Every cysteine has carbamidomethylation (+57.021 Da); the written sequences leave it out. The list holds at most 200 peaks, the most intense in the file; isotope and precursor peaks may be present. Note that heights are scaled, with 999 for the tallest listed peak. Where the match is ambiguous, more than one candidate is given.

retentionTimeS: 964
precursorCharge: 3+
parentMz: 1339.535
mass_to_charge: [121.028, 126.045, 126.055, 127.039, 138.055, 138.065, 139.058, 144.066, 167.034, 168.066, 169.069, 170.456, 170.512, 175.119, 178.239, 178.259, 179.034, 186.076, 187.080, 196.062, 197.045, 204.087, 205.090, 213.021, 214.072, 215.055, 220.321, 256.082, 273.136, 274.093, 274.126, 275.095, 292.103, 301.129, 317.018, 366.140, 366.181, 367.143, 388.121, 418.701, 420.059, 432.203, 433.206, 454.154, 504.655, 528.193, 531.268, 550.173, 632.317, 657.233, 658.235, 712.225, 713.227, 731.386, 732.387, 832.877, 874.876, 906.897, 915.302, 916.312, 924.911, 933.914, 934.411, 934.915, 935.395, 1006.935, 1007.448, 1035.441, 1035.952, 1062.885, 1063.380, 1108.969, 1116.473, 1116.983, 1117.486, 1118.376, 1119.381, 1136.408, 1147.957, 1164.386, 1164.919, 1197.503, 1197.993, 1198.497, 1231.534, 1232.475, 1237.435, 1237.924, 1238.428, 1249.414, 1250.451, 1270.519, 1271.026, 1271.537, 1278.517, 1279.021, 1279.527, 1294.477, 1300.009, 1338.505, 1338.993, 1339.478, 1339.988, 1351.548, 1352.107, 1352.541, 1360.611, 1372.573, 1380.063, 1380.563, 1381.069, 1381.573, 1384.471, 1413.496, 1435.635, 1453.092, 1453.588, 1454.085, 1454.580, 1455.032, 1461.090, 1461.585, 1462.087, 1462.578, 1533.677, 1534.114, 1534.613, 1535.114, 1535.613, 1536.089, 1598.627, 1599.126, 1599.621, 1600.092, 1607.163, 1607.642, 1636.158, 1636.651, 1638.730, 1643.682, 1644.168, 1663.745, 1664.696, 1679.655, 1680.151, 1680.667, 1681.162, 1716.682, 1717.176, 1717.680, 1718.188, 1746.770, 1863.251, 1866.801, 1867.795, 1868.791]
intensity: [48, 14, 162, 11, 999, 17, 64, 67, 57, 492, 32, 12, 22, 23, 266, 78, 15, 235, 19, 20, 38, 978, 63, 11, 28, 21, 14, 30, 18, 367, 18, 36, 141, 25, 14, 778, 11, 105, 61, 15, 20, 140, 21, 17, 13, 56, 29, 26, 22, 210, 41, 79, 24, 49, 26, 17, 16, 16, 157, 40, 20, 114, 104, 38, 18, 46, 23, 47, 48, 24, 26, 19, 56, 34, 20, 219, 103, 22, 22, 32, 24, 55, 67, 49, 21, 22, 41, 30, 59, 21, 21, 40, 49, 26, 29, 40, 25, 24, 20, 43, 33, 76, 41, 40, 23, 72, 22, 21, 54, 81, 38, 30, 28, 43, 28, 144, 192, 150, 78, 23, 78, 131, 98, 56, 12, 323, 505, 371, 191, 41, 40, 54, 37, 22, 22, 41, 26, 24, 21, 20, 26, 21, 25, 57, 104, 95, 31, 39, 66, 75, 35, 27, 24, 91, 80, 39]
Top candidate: HYTN(HexNAc4Hex5Fuc1NeuAc2)SSQDVTVPCR selected as M+2, 0.90
PTMs: an N-glycan of composition HexNAc4Hex5Fuc1NeuAc2 on N4
Elemental formula: C158H252N28O90S
Monoisotopic mass: 4013.5724 Da
Bond coverage: 6 of 13
Neutral mass: 4015.583 Da (M+2 peak)
Order not shown by the fragments: H1-Y2, T3-D8, P12-C13
What each peak is: 138.055 is HexNAc fragment; 139.058 is HexNAc fragment M+1; 144.066 is HexNAc fragment; 168.066 is HexNAc-2H2O; 169.069 is HexNAc-2H2O M+1; 175.119 is y1; 186.076 is HexNAc-H2O; 187.080 is HexNAc-H2O M+1; 204.087 is HexNAc; 205.090 is HexNAc M+1; 273.136 is a2; 274.093 is NeuAc-H2O; 275.095 is NeuAc-H2O M+1; 292.103 is NeuAc; 301.129 is b2; 366.140 is HexHexNAc; 367.143 is HexHexNAc M+1; 432.203 is y3; 433.206 is y3 M+1; 528.193 is Hex2HexNAc; 531.268 is y4; 632.317 is y5; 657.233 is HexHexNAcNeuAc; 658.235 is HexHexNAcNeuAc M+1; 731.386 is y6; 732.387 is y6 M+1; 933.914 is Y1^2; 934.411 is Y1^2 M+1; 934.915 is Y1^2 M+2; 1197.503 is Y4^2; 1663.745 is Y0

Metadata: Sampled organism(s): Homo sapiens. Sample details: material: blood plasma, purified IgG; clinical group: benign prostatic hyperplasia; extract: HILIC N-glycopeptide enrichment. Digestion enzyme: trypsin. Precursors were fragmented using HCD; instrument: Orbitrap Fusion Lumos.